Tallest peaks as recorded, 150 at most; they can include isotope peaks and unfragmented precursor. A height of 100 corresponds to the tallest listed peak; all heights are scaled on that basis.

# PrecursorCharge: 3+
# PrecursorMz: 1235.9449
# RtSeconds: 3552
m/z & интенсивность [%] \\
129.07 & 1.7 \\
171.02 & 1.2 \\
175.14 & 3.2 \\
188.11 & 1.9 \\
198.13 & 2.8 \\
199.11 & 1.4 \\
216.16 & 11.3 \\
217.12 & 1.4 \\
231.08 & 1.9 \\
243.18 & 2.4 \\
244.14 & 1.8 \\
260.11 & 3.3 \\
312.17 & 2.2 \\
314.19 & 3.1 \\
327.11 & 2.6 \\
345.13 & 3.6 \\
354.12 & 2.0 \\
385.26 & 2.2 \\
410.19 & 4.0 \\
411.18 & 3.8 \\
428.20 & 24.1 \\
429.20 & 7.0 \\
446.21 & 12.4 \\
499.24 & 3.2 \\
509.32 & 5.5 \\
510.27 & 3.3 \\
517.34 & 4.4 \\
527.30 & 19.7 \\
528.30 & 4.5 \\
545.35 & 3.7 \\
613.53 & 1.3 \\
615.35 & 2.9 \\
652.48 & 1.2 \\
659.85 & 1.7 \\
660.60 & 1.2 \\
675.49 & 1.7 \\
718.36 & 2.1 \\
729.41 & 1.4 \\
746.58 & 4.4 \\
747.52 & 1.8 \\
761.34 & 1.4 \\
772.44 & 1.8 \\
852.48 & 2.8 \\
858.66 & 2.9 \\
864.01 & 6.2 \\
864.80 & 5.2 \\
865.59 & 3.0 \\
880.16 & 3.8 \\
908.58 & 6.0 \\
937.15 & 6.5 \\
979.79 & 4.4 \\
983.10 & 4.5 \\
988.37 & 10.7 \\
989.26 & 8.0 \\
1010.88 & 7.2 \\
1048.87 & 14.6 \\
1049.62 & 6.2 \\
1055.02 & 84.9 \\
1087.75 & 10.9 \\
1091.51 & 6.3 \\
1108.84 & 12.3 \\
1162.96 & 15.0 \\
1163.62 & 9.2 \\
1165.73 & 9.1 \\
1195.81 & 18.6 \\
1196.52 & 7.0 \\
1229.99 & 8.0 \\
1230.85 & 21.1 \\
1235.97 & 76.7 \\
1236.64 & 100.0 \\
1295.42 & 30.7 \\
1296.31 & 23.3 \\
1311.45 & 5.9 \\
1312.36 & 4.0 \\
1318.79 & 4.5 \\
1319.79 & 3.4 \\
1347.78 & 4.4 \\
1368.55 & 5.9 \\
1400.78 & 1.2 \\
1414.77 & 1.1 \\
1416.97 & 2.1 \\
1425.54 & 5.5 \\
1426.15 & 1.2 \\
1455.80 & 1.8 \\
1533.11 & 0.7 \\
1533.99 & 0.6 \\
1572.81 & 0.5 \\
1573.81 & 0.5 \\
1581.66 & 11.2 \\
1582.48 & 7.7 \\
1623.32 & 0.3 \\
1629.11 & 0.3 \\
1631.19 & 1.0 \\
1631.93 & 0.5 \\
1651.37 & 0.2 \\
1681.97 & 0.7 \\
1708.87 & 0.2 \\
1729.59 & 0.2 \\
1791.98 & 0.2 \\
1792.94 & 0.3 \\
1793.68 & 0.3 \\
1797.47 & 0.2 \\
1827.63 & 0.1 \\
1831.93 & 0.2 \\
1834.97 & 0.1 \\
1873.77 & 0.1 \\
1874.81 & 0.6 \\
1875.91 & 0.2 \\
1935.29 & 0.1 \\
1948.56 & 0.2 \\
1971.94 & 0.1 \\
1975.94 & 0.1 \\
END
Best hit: NTETVPSQNNSGSSSPVFNFRHPLLSPGGPQSPLR
How sure: almost certain
Other possibilities: none close
Formula: C160H249N49O53; Calculated monoisotopic mass: 3704.8295 Da; Mass error: -4.5 ppm; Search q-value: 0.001; Organism: Mus musculus; Observed mass: 3704.813 Da
Peaks accounted for: 175.14 (y1) | 188.11 (a2) | 198.13 (b2-H2O) | 216.16 (b2) | 345.13 (b3) | 385.26 (y3) | 428.20 (b4-H2O) | 446.21 (b4) | 517.34 (a5) | 527.30 (b5-H2O) | 545.35 (b5) | 880.16 (y16++) | 908.58 (y9) | 937.15 (y17++) | 1010.88 (y18++) | 1055.02 (y30+++) | 1087.75 (y31+++) | 1108.84 (y11 or y20++) | 1195.81 (y22++) | 1311.45 (y25++) | 1318.79 (y13) | 1319.79 (y13 iso1) | 1368.55 (y26++) | 1425.54 (y27++) | 1455.80 (y14) | 1581.66 (y30++)

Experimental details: The biological source of the sample is Mus musculus. Recorded for this sample: strain: TX1072 female embryonic stem cell line or derived clone; material: embryonic stem cell nuclear extract; extract: anti-FLAG immunoprecipitation, on-bead digest. Proteolysis was carried out with trypsin. Recorded with HCD fragmentation (instrument: Orbitrap Fusion). MS2 resolution: low (0.5 m/z tolerance).